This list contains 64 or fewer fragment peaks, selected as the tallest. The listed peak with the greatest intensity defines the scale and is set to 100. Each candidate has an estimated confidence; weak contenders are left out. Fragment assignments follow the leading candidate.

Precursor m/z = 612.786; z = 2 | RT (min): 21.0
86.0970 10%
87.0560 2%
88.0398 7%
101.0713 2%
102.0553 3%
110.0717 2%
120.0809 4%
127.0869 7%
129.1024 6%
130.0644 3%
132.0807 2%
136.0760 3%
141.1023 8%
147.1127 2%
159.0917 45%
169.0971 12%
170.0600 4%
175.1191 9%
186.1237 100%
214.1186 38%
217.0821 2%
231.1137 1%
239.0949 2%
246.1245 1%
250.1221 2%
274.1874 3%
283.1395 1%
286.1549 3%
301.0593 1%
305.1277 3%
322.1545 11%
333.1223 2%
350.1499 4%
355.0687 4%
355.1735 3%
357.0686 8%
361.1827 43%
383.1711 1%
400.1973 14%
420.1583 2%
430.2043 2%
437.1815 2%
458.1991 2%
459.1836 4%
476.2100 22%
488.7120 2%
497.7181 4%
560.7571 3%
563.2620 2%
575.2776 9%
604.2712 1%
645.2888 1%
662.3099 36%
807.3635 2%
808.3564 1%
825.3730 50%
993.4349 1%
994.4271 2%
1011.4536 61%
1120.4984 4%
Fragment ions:
  87.06 a1
  102.06 immonium E
  136.08 immonium Y
  159.09 immonium W
  175.12 y1
  186.12 a2
  214.12 b2
  286.15 internal VW
  322.15 internal WY-CO
  350.15 internal WY
  361.18 y3
  383.17 b3-NH3
  400.20 b3
  437.18 internal WYS
  458.20 y4-H2O
  459.18 y4-NH3
  476.21 y4
  497.72 y8-NH3²⁺
  563.26 b4
  575.28 y5
  604.27 prec-NH3²⁺
  645.29 y6-NH3
  662.31 y6
  807.36 y7-H2O
  825.37 y7
  993.43 y8-H2O
  994.43 y8-NH3
  1011.45 y8
Proposed peptides: {"NVWYSVN(+0.98)GER": "99%"}
Mods: deamidation on N7 | Explained intensity: 81% | Observed mass: 1223.557 Da | Residues the ladder does not order: N1-V2, G8-E9

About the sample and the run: Species of origin: Homo sapiens. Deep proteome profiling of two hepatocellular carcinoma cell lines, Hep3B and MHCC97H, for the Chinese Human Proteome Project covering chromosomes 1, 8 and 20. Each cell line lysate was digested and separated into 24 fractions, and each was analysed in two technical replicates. Experimental condition: run type: fraction series; strain: Hep3B; material: cells; health: hepatocellular carcinoma; method: Q Exactive, data-dependent LC-MS/MS; fraction: fraction 24. Fragment ions were generated by HCD.